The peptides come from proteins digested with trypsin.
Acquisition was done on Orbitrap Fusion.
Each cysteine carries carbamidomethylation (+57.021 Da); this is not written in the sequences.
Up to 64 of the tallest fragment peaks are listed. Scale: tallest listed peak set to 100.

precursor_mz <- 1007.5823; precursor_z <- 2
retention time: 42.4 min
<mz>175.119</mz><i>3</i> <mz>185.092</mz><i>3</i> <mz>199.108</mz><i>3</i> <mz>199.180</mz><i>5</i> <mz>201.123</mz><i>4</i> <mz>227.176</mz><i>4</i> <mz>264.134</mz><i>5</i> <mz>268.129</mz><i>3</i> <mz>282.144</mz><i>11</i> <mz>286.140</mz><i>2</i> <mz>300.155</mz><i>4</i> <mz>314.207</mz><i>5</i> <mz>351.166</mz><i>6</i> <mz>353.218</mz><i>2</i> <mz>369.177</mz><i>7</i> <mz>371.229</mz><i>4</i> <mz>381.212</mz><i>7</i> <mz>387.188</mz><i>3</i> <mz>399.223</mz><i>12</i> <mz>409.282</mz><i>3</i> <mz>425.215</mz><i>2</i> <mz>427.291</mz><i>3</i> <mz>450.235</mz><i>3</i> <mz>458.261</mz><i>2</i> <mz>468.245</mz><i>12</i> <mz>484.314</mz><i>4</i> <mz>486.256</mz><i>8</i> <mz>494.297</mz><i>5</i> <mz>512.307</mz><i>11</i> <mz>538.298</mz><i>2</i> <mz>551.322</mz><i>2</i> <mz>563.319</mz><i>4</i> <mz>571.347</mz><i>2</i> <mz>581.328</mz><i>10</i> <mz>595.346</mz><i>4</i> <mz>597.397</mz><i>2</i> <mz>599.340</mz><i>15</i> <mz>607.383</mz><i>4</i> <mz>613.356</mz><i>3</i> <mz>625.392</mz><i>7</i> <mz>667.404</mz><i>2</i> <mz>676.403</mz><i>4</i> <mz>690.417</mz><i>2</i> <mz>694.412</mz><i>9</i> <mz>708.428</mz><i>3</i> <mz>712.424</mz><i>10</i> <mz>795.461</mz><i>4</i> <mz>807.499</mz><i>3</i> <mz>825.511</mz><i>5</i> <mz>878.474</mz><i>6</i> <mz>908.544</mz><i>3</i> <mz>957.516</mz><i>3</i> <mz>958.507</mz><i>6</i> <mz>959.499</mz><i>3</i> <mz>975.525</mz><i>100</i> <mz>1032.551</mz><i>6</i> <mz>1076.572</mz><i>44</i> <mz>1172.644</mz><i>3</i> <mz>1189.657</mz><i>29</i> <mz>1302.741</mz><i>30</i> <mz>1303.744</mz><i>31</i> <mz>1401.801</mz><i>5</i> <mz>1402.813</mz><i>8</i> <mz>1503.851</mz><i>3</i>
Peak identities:
* 175.119 = y1 +R
* 425.215 = y3 +SY
* 538.298 = y4 +L
* 878.474 = y8
* 975.525 = y9 +P
* 1076.572 = y10 +T
* 1189.657 = y11 +L
* 1302.741 = y12 +L
* 1401.801 = y13 +V
* 227.176 = b2 +II
* 314.207 = b3 +S
* 512.307 = b5 +PT
* 613.356 = b6 +T
* 712.424 = b7 +V
* 825.511 = b8 +L
* 957.516 = y9-H2O
* 958.507 = y9-NH3
* 494.297 = b5-H2O
* 595.346 = b6-H2O
* 694.412 = b7-H2O
* 807.499 = b8-H2O
* 199.180 = a2
* 484.314 = a5
* 185.092 = int SP
* 199.108 = int PT
* 201.123 = int IS
* 268.129 = int SPT-H2O
* 282.144 = int PTT-H2O
* 286.140 = int SPT
* 300.155 = int PTT
* 387.188 = int SPTT
* 399.223 = int ISPT
* 427.291 = int TVLL
* 551.322 = int PPATAL
* 625.392 = int PTTVLL
* 1303.744 = y12 isotope
* 1402.813 = y13 isotope
Putative IDs:
1) IISPTTVLLTPPATALSYR (99%)
Modified residues: none
Molecular formula: C93H156N22O27
Bond coverage: 12 of 18
Observed mass: 2013.150 Da
Order not shown by the fragments: P4-T5, P12-A15, S17-Y18